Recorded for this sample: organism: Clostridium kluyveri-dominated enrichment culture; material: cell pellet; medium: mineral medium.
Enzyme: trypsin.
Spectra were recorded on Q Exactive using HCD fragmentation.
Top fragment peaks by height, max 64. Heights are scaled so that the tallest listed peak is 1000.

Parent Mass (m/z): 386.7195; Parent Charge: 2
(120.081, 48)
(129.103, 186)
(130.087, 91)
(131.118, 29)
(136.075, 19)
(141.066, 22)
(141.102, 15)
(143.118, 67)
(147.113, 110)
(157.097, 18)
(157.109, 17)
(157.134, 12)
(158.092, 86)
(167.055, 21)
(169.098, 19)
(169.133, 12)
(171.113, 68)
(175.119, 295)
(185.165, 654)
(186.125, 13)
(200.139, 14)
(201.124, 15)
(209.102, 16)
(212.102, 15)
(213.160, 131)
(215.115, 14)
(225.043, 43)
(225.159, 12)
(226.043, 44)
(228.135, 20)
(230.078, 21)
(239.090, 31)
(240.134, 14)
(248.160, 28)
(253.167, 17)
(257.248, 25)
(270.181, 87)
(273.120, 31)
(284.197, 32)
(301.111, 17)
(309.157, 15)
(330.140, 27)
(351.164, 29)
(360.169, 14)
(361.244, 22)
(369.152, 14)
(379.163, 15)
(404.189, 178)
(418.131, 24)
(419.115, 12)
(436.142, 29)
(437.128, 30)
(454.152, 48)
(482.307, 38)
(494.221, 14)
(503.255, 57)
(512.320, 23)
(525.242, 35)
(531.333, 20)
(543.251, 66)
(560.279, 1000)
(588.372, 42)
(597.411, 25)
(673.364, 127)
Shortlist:
- VIGVGGDR: 99%
Modified residues: none
Molecular formula: C32H57N11O11
Monoisotopic mass: 771.4239 Da
Matched intensity: 72%
Bonds covered: 5 of 7
Stretches of unproven order: G5-D7
Marked peaks: y1+ 175.119, y4+ 404.189, y5+ 503.255, y6+ 560.279, y7+ 673.364, b2+ 213.160, b3+ 270.181, y1-H2O+ 157.109, y1-NH3+ 158.092, y2-NH3+ 273.120, y3-NH3+ 330.140, y6-NH3+ 543.251, a2+ 185.165, int(GV-CO) 129.103, int(IG-CO) 143.118, int(GV) 157.097, int(IG) 171.113, int(GGD) 230.078